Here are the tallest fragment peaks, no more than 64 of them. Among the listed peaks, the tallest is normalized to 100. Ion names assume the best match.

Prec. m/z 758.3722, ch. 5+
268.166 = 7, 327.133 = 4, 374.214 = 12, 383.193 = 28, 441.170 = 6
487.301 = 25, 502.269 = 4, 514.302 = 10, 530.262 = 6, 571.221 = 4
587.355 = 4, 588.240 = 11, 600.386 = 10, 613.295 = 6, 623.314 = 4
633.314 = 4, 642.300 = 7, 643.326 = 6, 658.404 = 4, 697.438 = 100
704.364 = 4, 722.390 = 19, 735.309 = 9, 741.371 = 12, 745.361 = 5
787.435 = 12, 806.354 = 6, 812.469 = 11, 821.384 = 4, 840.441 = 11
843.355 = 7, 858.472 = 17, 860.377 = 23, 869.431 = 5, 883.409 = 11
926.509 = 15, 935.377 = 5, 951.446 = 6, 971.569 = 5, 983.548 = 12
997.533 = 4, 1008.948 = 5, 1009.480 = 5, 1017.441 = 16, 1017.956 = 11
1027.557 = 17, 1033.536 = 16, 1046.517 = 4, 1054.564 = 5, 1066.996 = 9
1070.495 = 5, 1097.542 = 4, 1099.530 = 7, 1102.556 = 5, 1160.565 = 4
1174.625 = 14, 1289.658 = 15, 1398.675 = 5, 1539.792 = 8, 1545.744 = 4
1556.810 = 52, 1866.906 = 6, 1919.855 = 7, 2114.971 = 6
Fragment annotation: y3 +QAR 374.21, y4 +L 487.30, y5 +L 600.39, y6 +P 697.44, y7 +D 812.47, y8 +N 926.51, y9 +T 1027.56, y10 +F 1174.63, y11 +D 1289.66, y14 +PGI 1556.81, b3 +NPD 327.13, b4 +N 441.17, b5 +F 588.24, b6 +F 735.31, b7 +A 806.35, b8 +E 935.38, b17 1919.86, b18^2 +N 1017.44, b19^2 +V 1067.00, y14-17 1539.79, b5-17 571.22, b18-17^2 1008.95, b19-18 2114.97, int PGI 268.17, int PGID 383.19, int PGIDF 530.26
Possible sequences:
- NPDNFFAETEQVAFHTANVVPGIDFTNDPLLQAR [near certain, 99%]
Error: -0.8 ppm | Matched intensity: 59% | Source protein: Catalase (katE, A0ABY3ZCM1) | Taxon: Streptomyces rimosus | Residues the ladder does not order: N1-D3, T9-A17, P21-I23, Q32-R34

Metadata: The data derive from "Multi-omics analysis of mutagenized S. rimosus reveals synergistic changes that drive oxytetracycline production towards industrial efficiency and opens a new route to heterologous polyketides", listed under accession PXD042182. This sample is of Streptomyces rimosus subsp. rimosus origin. Sample conditions: material: cells. Digestion protease: trypsin. Instrument for these spectra: Q Exactive HF. Charge deconvolution was applied to those fragments whose charge was readable.